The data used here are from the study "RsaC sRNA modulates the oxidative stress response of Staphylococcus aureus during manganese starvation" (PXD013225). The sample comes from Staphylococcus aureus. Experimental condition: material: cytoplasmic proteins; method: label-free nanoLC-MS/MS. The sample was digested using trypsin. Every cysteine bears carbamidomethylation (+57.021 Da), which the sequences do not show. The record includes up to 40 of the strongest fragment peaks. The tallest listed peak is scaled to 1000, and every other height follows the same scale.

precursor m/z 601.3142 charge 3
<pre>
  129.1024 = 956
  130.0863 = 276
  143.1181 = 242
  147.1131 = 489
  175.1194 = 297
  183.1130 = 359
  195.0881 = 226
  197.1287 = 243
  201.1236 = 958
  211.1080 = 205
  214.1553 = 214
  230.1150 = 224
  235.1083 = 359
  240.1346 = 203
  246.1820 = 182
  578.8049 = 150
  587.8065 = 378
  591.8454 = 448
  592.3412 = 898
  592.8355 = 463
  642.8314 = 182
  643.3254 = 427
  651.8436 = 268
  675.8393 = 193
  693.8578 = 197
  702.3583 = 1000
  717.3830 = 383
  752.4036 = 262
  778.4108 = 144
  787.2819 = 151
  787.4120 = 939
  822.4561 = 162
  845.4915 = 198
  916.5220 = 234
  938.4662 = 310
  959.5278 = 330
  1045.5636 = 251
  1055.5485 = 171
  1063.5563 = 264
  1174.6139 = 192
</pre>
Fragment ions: 175.1194: y1 +R | 717.3830: y6 | 845.4915: y7 +K | 916.5220: y8 +A | 1045.5636: y9 +E | 1174.6139: y10 +E | 587.8065: y10²⁺ | 651.8436: y11²⁺ +Q | 702.3583: y12²⁺ +T | 787.4120: y14²⁺ +GL | 578.8049: y10-H2O²⁺ | 642.8314: y11-H2O²⁺ | 643.3254: y11-NH3²⁺ | 693.8578: y12-NH3²⁺ | 778.4108: y14-H2O²⁺ | 211.1080: b2-H2O | 201.1236: a2 | 230.1150: int(TQ)
Potential peptides:
1. EVGLTQEEAKEQTALR: confident
PTMs: none | Matched intensity: 47% | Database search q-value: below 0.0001 | Protein: UPF0291 protein SAV1341 (SAV1341, P60074) | Position in protein: 20-35 | Organism: Staphylococcus aureus | Measured neutral mass: 1800.921 Da | Order not fixed by the main ion series: E1-V2, G3-L4, E11-L15